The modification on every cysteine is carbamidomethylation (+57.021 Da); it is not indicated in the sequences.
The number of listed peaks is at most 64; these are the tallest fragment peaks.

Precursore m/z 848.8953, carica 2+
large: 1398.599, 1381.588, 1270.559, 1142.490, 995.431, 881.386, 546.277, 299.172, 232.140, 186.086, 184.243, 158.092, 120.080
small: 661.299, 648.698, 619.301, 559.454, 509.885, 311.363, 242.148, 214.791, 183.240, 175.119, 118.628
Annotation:
y_1 +R: 175.119
y_2 +G: 232.140
y_4 +WQ: 546.277
y_5 +D: 661.299
y_7 +GY: 881.386
y_8 +N: 995.431
y_9 +F: 1142.490
y_10 +Q: 1270.559
y_11 +Q: 1398.599
b_2 +NA: 186.086
b_3 +I: 299.172
y_11-NH3: 1381.588
a_2: 158.092
internal-IQ: 242.148
immonium F: 120.080
Leading candidate: NAIQQFNGYDWQGR 99%
Modifications: none
Chemical formula: C75H105N23O23
Theoretical neutral mass: 1695.7754 Da
Bonds covered: 10 of 13
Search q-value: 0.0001
Precursor neutral mass: 1695.776 Da
Residues whose order the peaks leave open: N1-A2, G8-Y9, W11-Q12

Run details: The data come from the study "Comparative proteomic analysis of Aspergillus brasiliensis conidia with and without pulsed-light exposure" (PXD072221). The sample was taken from Aspergillus brasiliensis CBS 101740. Recorded for this sample: strain: CBS 101740; material: conidia; treatment: untreated control; dose: 0 J/cm2. Peptides were produced with trypsin as the protease. Which instrument? Q Exactive HF.